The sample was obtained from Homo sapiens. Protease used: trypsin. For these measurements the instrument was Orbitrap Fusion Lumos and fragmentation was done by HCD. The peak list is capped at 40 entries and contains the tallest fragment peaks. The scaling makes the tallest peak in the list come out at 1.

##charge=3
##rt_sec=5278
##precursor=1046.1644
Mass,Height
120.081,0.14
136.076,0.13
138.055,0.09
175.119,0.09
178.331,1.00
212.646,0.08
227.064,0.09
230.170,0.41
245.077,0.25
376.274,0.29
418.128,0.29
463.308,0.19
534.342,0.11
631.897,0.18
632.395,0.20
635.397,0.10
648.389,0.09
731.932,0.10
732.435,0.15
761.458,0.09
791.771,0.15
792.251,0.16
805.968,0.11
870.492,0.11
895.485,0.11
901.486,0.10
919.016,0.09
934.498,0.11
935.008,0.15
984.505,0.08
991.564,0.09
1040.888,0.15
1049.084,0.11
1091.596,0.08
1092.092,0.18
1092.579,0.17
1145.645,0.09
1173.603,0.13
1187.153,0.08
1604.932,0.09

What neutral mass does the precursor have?
3135.471 Da, i.e. (m/z − 1.00728) × 3.

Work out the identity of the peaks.
Imm-F (120.081), Imm-Y (136.076), whole tag (230.170), y1 (376.274), b3 (418.128), y2 (463.308), y3 (534.342), y8++ (631.897), y8++ isotope (632.395), y4 (648.389), y10++ (731.932), y10++ isotope (732.435), y5 (761.458), b6 (792.251), y13++ (934.498), y16++ (1091.596), y16++ isotope (1092.092)

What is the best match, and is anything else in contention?
(+42.01)-MEDMNEYSNIEEFAEGSK(+229.16)INASK(+229.16)
How sure: 0.99
Close rivals: none close

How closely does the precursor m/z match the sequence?
Since the calculated m/z is 1046.1667, the error works out to -2.2 ppm.

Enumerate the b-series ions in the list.
b3 and b6.